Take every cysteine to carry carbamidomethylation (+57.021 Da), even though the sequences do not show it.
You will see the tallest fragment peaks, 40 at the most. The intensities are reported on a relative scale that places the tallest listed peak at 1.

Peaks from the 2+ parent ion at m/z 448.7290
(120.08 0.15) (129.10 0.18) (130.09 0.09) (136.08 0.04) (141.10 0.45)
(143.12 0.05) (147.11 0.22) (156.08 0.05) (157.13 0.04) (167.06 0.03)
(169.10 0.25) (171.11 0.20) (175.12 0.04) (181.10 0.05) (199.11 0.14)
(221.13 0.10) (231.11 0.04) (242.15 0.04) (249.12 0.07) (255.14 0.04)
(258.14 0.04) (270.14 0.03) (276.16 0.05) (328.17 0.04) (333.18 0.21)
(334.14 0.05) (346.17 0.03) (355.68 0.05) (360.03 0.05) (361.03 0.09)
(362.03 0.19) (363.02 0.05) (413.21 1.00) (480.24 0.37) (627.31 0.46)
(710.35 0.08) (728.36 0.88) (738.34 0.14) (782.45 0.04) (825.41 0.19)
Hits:
1. APTFFGEK, 99%
PTMs: none; Elemental formula: C43H61N9O12; Share of listed intensity explained: 87%; Backbone bonds with an ion: 7 of 7; Observed mass: 895.443 Da; Stretches of unproven order: none
Peaks accounted for:
  413.21 y7++
  728.36 y6
  627.31 y5
  141.10 a2
  480.24 y4
  169.10 b2
  147.11 y1
  333.18 y3
  171.11 PT-CO internal
  825.41 y7
  129.10 y1-H2O
  120.08 F immonium
  199.11 PT internal
  221.13 TF-CO internal
  130.09 y1-NH3
  710.35 y6-H2O
  249.12 TF internal
  355.68 y6-H2O++
  276.16 y2
  334.14 FGE internal
  181.10 PT-H2O internal
  328.17 PTF-H2O internal
  242.15 a3
  231.11 TF-H2O internal
  258.14 y2-H2O
  270.14 b3
  346.17 PTF internal

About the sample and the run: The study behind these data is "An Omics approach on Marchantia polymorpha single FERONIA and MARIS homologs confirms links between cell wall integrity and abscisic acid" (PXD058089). The sample is from Marchantia polymorpha. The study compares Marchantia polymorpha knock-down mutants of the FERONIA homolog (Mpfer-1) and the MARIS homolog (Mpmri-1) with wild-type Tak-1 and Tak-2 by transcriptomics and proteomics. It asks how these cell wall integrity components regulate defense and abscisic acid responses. Experimental condition: run type: fraction series; material: thallus with rhizoids; pooled conditions: Tak-1, Tak-2, Mpfer-1, Mpmri-1; extract: strong cation exchange fractionation; fraction: SCX fraction 7. Digestion: trypsin. How were the spectra acquired? On Q Exactive Plus, using HCD.